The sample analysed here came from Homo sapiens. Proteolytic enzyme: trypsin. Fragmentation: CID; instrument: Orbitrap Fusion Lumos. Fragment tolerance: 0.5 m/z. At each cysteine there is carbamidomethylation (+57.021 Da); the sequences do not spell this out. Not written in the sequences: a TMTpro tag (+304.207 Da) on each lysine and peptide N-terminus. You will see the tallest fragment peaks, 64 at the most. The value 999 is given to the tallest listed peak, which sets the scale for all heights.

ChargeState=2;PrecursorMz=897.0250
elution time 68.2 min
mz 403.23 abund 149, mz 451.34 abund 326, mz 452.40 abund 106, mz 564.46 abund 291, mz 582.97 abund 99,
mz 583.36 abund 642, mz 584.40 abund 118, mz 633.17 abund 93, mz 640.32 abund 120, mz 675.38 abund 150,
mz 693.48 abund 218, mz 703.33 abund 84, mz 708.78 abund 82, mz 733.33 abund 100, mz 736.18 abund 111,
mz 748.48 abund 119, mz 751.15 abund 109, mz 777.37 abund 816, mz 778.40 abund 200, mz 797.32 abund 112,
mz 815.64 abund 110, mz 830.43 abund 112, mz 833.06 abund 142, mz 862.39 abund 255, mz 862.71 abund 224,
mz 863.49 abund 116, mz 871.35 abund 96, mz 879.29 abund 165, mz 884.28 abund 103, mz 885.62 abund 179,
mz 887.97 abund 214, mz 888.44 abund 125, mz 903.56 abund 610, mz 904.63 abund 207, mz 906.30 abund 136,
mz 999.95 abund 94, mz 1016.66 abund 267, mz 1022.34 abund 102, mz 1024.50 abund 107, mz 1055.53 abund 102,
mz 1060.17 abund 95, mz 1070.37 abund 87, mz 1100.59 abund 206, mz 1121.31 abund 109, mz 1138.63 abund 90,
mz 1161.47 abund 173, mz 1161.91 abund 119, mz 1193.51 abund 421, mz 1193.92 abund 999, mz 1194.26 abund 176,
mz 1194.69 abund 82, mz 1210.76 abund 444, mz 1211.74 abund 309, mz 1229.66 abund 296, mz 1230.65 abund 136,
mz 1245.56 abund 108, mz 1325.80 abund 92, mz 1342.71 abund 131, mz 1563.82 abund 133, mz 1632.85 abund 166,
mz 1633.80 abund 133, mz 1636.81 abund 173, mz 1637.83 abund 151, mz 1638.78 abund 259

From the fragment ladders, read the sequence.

Neutral mass 1792.035 Da (precursor m/z 897.0250, 2+).

y series, C-terminal residue first, counted from water plus a proton (19.018):
y1 451.34: +432.32 = K(+304.21)
y2 564.46: +113.12 = L/I
y3 693.48: +129.02 = E
y5 903.56: +210.08 = tentatively L/I + P, order unknown
y6 1016.66: +113.10 = L/I
y8 1210.76: +194.10 = tentatively G + H, or P + P, order unknown
y9 1325.80: +115.04 = D
Remaining mass between the last y ion and MH+: 467.24 = Y with the terminal +304.21

b-ion series, N-terminus onward, starting at 1.007 (a proton):
b2 583.36: +582.35 = tentatively D + Y, or F + M, or M + M(+15.99), after taking off the terminal +304.21, order unknown
b3 640.32: +56.96 = G
b4 777.37: +137.05 = H
b ion 1100.59: +323.22 = tentatively C(+57.02) + Y, or H + W, order unknown
b ion 1229.66: +129.07 = E
b ion 1342.71: +113.05 = L/I
Subtract the last b ion from the whole peptide (MH+, less water): 432.32 = K(+304.21)

Combined: YDGHL<210.08>ELK. These steps give only the mass of each gap. Each L may be isoleucine.

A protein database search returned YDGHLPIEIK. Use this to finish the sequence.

210.08 Da is PI, whose residues add up to 210.137.
Peptide mass: 1792.038 Da (calculated).

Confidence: confident, 99%
Matched peaks:
y1: 451.34
y2: 564.46
y3: 693.48
y5: 903.56
y6: 1016.66
y8: 1210.76
y9: 1325.80
b2: 583.36
b3: 640.32
b4: 777.37
b7: 1100.59
b8: 1229.66
b9: 1342.71
y5-H2O: 885.62
precursor-H2O 2+: 887.97
y1 isotope: 452.40
b2 isotope: 584.40
b4 isotope: 778.40
y5 isotope: 904.63
y8 isotope: 1211.74
b8 isotope: 1230.65